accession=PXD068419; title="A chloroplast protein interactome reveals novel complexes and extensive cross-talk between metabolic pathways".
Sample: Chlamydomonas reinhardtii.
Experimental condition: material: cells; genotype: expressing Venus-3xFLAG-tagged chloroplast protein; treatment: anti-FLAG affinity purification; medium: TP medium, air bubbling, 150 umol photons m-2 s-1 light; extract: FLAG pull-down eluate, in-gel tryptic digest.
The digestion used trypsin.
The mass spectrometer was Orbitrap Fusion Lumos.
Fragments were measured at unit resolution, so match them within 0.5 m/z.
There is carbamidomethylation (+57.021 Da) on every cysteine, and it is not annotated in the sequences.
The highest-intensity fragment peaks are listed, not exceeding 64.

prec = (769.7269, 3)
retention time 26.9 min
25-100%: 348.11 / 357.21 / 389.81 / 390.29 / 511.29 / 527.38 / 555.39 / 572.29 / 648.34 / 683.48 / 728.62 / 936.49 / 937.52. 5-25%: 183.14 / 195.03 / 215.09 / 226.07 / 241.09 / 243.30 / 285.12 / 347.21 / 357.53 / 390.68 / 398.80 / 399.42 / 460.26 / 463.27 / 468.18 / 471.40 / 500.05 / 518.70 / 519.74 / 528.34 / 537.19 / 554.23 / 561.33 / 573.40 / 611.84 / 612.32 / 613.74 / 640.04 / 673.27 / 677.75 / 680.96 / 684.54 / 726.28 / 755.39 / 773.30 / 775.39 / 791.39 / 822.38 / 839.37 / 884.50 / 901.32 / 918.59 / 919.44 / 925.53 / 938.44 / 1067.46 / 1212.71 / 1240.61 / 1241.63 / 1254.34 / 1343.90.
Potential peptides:
- RTVPTKLEEGEMPLNTYSNK - 99%
Modifications: none
Elemental formula: C99H163N27O34S
Order not shown by the fragments: R1-V3, P4-T5, E9-E11, S18-K20
Matched peaks:
m/z 936.49: y8
m/z 555.39: b5
m/z 357.21: b3
m/z 683.48: b6
m/z 348.11: y3
m/z 937.52: y8 iso1
m/z 511.29: y4
m/z 726.28: y6
m/z 398.80: b7++
m/z 1240.61: b11
m/z 1067.46: y9
m/z 925.53: b8
m/z 241.09: b2-NH3
m/z 791.39: b14++
m/z 684.54: b6 iso1
m/z 1241.63: b11 iso1
m/z 611.84: b11-H2O++
m/z 612.32: y5
m/z 463.27: b8++
m/z 839.37: y7
m/z 822.38: y7-NH3